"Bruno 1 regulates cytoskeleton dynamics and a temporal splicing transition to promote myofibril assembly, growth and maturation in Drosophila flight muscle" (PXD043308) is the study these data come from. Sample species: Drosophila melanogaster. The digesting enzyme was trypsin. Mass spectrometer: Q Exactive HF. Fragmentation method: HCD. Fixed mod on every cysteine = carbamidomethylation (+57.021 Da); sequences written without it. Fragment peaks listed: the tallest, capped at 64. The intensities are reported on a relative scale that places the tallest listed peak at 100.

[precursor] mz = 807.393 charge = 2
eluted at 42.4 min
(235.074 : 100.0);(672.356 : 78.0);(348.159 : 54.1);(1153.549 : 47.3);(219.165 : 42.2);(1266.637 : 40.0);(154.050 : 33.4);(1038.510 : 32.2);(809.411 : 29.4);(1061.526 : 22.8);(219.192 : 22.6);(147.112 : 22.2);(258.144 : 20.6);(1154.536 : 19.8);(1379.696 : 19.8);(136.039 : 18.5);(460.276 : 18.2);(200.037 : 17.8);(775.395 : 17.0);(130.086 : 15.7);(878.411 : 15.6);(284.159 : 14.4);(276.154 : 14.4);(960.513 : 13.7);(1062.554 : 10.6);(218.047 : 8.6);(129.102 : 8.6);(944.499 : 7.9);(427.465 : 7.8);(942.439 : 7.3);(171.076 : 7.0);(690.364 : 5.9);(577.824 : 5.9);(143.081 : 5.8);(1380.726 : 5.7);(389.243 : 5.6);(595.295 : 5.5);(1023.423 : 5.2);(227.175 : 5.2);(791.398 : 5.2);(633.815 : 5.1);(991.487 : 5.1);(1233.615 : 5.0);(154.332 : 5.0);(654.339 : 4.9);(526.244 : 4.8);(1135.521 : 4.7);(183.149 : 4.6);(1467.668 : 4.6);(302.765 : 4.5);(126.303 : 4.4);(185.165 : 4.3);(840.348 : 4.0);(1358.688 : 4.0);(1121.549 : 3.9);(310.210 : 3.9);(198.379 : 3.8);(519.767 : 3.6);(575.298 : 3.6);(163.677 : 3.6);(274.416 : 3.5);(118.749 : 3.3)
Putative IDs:
1) SM[+15.9949]ILDTQHPDALEK, 99%
Mods: oxidation on M2
Elemental formula: C68H112N18O25S
Monoisotopic mass: 1612.7767 Da
Cleavages seen: 11 of 13
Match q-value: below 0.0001
Protein match: Titin (sls, Q9I7U4)
Location: 2186-2199
Organism: Drosophila melanogaster
Order not shown by the fragments: S1-M2, T6-Q7
Fragment matches: y1+ = 147.112; y2+ = 276.154; y3+ = 389.243; y4+ = 460.276; y5+ = 575.298; y6+ = 672.356; y7+ = 809.411; y9+ = 1038.510; y9++ = 519.767; y10+ = 1153.549; y11+ = 1266.637; y11++ = 633.815; y12+ = 1379.696; y12++ = 690.364; b2+ = 235.074; b3+ = 348.159; b8+ = 942.439; b10+ = 1154.536; b13+ = 1467.668; y1-H2O+ = 129.102; y1-NH3+ = 130.086; y2-H2O+ = 258.144; y6-H2O+ = 654.339; y7-H2O+ = 791.398; y10-H2O+ = 1135.521; b2-CH4SO+ = 171.076; b3-CH4SO+ = 284.159; prec-CH4SO++ = 775.395; IL internal = 227.175